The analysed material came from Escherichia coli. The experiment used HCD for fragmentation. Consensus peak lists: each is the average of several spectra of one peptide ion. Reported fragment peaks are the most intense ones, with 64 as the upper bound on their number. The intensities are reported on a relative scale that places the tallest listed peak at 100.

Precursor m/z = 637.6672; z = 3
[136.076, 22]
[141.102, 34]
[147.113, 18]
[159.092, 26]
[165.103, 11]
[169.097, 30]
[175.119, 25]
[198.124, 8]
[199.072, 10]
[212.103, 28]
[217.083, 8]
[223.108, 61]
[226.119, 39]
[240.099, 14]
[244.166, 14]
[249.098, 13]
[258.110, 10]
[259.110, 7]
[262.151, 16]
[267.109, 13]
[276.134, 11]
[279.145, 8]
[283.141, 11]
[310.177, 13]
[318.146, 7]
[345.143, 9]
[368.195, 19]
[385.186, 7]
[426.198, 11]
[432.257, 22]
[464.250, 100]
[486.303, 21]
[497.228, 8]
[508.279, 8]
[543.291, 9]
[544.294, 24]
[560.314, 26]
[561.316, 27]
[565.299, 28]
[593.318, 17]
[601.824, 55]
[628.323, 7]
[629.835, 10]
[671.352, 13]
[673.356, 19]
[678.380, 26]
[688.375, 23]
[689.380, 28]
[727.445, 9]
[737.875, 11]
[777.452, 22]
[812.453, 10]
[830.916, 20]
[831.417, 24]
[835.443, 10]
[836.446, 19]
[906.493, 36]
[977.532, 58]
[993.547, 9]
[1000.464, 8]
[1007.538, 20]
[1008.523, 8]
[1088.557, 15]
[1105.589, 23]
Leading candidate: HTWGRAPQAEVLTPGYK (0.99)
Formula: C87H131N25O24; Calculated mass: 1909.9799 Da
Ion assignments:
  136.076 immonium Y
  147.113 y1
  159.092 immonium W
  310.177 y2
  318.146 PGY internal
  368.195 APQA internal
  426.198 PQAE internal
  464.250 y4
  544.294 y10-H2O(2+)
  565.299 y5
  601.824 y11(2+)
  678.380 y6
  777.452 y7
  906.493 y8
  977.532 y9
  1088.557 y10-NH3
  1105.589 y10